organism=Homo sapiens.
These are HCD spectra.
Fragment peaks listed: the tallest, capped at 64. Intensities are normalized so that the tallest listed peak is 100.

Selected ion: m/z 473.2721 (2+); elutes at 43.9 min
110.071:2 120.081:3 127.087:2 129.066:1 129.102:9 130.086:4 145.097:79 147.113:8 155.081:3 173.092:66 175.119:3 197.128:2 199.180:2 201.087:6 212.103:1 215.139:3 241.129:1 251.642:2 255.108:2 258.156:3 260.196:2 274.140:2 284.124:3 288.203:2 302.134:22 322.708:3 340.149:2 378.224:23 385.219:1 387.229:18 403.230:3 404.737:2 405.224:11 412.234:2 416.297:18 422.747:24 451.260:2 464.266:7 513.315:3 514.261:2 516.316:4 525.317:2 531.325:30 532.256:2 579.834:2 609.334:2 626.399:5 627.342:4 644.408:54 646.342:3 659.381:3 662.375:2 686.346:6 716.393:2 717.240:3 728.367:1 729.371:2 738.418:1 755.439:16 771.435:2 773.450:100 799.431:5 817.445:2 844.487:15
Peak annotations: 147.11 is y1; 260.20 is y2; 416.30 is y3; 531.33 is y4; 644.41 is y5; 322.71 is y5++; 773.45 is y6; 387.23 is y6++; 844.49 is y7; 422.75 is y7++; 173.09 is b2; 302.13 is b3; 686.35 is b6; 799.43 is b7; 129.10 is y1-H2O; 130.09 is y1-NH3; 513.32 is y4-H2O; 626.40 is y5-H2O; 755.44 is y6-H2O; 378.22 is y6-H2O++; 155.08 is b2-H2O; 284.12 is b3-H2O; 145.10 is a2; 274.14 is a3; 771.44 is a7; 464.27 is parent-H2O++; 201.09 is AE internal; 385.22 is IDR internal; 514.26 is EIDR internal
Rank 1: TAEIDRLK (confidence 0.99)
Mods: none
Monoisotopic mass: 944.5291 Da
Precursor mass error: +0.6 ppm
Intensity explained: 86%
Protein: Arginine--tRNA ligase, cytoplasmic (RARS1, P54136)
Residues: 23-30
Precursor neutral mass: 944.530 Da